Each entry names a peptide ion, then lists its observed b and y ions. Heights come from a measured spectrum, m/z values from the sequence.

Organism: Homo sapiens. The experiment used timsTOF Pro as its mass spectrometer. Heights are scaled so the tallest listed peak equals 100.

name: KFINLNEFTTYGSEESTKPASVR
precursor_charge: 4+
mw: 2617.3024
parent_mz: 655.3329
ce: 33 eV
Mz: [423.246,432.257,529.309,595.804,616.382,624.315,657.404,705.847,730.425,756.370,806.894,845.484,859.467]
I: [100,44,30,54,58,55,49,39,35,35,60,28,92]
assignment: ["y8 2+","y4","y5","y11 2+","b5","y12 2+","y6","y13 2+","b6","y14 2+","y15 2+","y8","b7"]

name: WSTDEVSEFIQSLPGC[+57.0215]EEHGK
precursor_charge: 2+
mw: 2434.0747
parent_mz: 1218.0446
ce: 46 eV
Mz: [599.278,619.236,718.304,913.383,1026.467,1194.531,1241.558]
I: [70,49,43,100,8,21,43]
assignment: ["y5","b5","b6","y8","y9","b10","y11"]

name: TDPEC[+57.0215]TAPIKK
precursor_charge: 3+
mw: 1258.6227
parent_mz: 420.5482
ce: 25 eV
Mz: [275.208,388.292,409.234,443.177,485.345,522.281,556.382,603.208,657.429,704.256,817.460,946.503]
I: [30,35,20,45,100,34,35,13,19,32,45,14]
assignment: ["y2","y3","y7 2+","b4","y4","y9 2+","y5","b5","y6","b6","y7","y8"]

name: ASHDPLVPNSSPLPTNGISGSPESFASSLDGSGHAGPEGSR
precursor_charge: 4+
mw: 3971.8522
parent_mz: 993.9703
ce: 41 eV
Mz: [296.135,319.172,411.162,506.234,602.289,621.299,720.367,810.385,842.918,972.938,1016.454,1044.964,1105.527,1329.605]
I: [7,55,41,83,39,100,41,43,65,25,21,34,7,64]
assignment: ["b3","y3","b4","y11 2+","y6","b6","b7","y8","b17 2+","y20 2+","y21 2+","y22 2+","b11","y28 2+"]

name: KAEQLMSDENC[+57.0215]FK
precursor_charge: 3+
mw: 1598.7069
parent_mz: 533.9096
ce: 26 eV
Mz: [329.182,452.216,454.212,457.241,515.702,568.255,570.325,697.297,701.365,788.397,812.324,899.356,903.424,1030.397]
I: [31,52,24,81,11,24,60,41,22,27,81,100,48,13]
assignment: ["b3","b8 2+","y3","b4","y8 2+","y4","b5","y5","b6","b7","y6","y7","b8","y8"]

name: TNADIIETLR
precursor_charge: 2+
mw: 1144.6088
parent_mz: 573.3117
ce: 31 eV
Mz: [216.098,287.135,389.251,402.162,515.246,518.293,628.330,631.377,744.461,859.488,930.525,1044.568]
I: [28,27,32,22,8,79,20,100,52,64,46,16]
assignment: ["b2","b3","y3","b4","b5","y4","b6","y5","y6","y7","y8","y9"]

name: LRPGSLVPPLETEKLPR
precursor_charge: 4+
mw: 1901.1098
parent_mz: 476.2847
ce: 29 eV
Mz: [270.192,272.172,385.256,410.756,424.267,436.745,493.287,511.299,513.351,541.814,590.340,624.383,642.393,723.451,743.441,872.484,985.568,1082.620]
I: [17,40,26,17,13,35,75,79,34,68,38,100,31,52,27,43,38,12]
assignment: ["b2","y2","y3","b8 2+","b4","y7 2+","y8 2+","b5","y4","y9 2+","y10 2+","b6","y5","b7","y6","y7","y8","y9"]

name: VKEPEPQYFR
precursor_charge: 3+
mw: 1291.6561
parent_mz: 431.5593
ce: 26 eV
Mz: [292.158,322.187,355.685,357.213,454.266,485.251,486.245,583.309,597.301,613.309,710.362,839.405,936.457]
I: [40,28,50,35,49,100,39,14,17,49,54,3,17]
assignment: ["b5 2+","y2","y5 2+","b3","b4","y3","b8 2+","b5","y9 2+","y4","y5","y6","y7"]

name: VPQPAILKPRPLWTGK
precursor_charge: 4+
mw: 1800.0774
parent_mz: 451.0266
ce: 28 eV
Mz: [204.134,305.182,325.187,477.780,491.261,493.277,541.827,598.369,599.377,604.345,606.361,654.911,655.919,690.430,701.398,851.512,857.499,954.552,1082.647,1195.731,1197.747,1379.852]
I: [66,91,67,63,74,35,61,72,46,63,24,45,42,94,65,46,46,71,100,39,56,79]
assignment: ["y2","y3","b3","y8 2+","y4","b5","y9 2+","y10 2+","b11 2+","y5","b6","y11 2+","b12 2+","y12 2+","y6","y15 2+","y7","y8","y9","y10","b11","y12"]

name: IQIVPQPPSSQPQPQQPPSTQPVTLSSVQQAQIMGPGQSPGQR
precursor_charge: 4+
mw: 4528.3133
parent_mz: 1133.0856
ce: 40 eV
Mz: [454.302,457.252,544.284,679.414,883.438,1014.479,1133.584,1175.642]
I: [62,42,100,82,98,41,51,49]
assignment: ["b4","y4","y5","b6","y9","y10","y22 2+","b11"]

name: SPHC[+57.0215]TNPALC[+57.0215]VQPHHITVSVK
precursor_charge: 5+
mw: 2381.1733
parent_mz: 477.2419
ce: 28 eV
Mz: [246.181,322.151,333.213,349.140,392.240,432.282,460.769,482.182,509.296,533.329,583.229,619.276,646.413,697.272,702.874,783.472,865.362,920.531,978.446,1017.584]
I: [72,52,14,69,69,34,100,79,88,37,76,51,58,41,27,54,13,56,16,12]
assignment: ["y2","b3","y3","b6 2+","y7 2+","y4","y8 2+","b4","y9 2+","y5","b5","b11 2+","y6","b6","y12 2+","y7","b8","y8","b9","y9"]